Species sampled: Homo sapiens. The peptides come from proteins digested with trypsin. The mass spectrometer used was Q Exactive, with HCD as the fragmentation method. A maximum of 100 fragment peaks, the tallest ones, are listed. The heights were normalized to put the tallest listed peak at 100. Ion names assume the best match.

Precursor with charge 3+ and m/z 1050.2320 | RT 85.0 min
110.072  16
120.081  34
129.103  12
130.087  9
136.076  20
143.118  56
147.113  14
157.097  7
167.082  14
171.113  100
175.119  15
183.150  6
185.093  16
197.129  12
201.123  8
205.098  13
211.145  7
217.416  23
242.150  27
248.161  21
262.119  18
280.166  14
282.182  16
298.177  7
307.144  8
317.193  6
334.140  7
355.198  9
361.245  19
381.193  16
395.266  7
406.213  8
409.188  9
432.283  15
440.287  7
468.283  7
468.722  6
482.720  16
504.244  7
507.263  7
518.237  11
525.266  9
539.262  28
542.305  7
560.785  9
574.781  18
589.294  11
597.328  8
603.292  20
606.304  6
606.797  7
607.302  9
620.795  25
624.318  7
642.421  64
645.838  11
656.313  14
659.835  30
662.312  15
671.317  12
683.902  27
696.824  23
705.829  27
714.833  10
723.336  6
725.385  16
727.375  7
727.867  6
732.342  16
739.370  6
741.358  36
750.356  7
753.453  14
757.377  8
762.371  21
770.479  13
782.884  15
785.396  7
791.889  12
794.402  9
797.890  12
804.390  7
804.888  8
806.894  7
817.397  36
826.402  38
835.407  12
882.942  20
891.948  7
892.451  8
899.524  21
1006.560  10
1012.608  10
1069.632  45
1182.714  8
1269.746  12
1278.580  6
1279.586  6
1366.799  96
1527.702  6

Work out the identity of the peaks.
110.072 H immonium, 129.103 y1-H2O+, 130.087 y1-NH3+, 136.076 Y immonium, 143.118 a2+, 147.113 y1+, 157.097 PS-CO internal, 167.082 PS-H2O internal, 171.113 b2+, 183.150 LP-CO internal, 185.093 PS internal, 201.123 SL internal, 211.145 LP internal, 242.150 b3+, 248.161 y2+, 280.166 SLP-H2O internal, 282.182 PLA internal, 298.177 SLP internal, 355.198 PSLG internal, 361.245 y3+, 395.266 PLAL internal, 432.283 y4+, 468.283 PSLGL internal, 597.328 PSLGLE internal, 603.292 b12++, 642.421 y6+, 656.313 b7-H2O+, 659.835 b13++, 683.902 y13++, 753.453 y7-NH3+, 770.479 y7+, 782.884 b15-H2O++, 791.889 b15++, 826.402 b16-H2O++, 835.407 b16++, 882.942 b17-H2O++, 891.948 b17++, 892.451 b17++ isotope, 899.524 y8+, 1012.608 y9+, 1069.632 y10+, 1182.714 y11+, 1269.746 y12+, 1366.799 y13+

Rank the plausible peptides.
AVAPTM[Oxidation]SLHGSHLYTSLPSLGLEQPLALTK
Confidence: near certain, 99%